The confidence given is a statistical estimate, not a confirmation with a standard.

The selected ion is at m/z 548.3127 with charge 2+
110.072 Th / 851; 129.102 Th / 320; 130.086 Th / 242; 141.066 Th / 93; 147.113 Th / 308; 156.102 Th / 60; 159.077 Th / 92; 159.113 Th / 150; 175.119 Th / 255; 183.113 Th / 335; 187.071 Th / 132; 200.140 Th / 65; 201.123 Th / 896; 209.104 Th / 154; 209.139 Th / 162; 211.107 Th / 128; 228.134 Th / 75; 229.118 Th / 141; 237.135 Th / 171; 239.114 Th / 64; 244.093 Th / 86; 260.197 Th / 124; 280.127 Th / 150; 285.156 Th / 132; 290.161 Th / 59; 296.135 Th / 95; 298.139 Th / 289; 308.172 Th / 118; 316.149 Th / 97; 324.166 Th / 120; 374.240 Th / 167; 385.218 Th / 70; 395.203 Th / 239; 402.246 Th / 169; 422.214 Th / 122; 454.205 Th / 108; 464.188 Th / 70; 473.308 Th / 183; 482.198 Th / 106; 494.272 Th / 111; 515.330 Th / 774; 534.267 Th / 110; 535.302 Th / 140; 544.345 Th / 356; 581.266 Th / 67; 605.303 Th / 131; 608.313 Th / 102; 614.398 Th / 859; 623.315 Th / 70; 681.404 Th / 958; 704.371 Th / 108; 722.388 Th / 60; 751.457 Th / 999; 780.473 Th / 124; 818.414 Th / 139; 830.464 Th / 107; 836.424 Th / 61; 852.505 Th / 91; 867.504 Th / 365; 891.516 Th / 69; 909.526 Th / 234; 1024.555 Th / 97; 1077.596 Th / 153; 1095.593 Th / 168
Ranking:
* EVSVHAVNLK	99%
Modifications: none; Molecular formula: C48H82N14O15; Theoretical neutral mass: 1094.6084 Da; Share of listed intensity explained: 56%; Bond coverage: 8 of 9; Neutral mass: 1094.611 Da; Order not shown by the fragments: E1-V2
Interpreted peaks:
147.113  y1+
260.197  y2+
374.240  y3+
473.308  y4+
544.345  y5+
681.404  y6+
780.473  y7+
867.504  y8+
229.118  b2+
316.149  b3+
623.315  b6+
722.388  b7+
836.424  b8+
129.102  y1-H2O+
130.086  y1-NH3+
211.107  b2-H2O+
298.139  b3-H2O+
534.267  b5-H2O+
605.303  b6-H2O+
704.371  b7-H2O+
818.414  b8-H2O+
201.123  a2+
200.140  int(NL-CO)
209.104  int(HA)
209.139  int(VH-CO)
228.134  int(NL)
237.135  int(VH)
285.156  int(AVN)
308.172  int(VHA)
324.166  int(SVH)
395.203  int(SVHA)
422.214  int(HAVN)
110.072  immonium H

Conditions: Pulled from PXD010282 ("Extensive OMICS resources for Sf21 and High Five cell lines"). The study's record names Spodoptera frugiperda and Trichoplusia ni. Recorded for this sample: strain: Sf21; material: cells; extract: tryptic peptides, high pH reversed-phase prefractionated; method: MaxQuant Andromeda peak list, HCD FTMS. The enzyme used for digestion was trypsin. These are deconvoluted peaks, so an ion of higher charge, the precursor included, can appear at its 1+ m/z.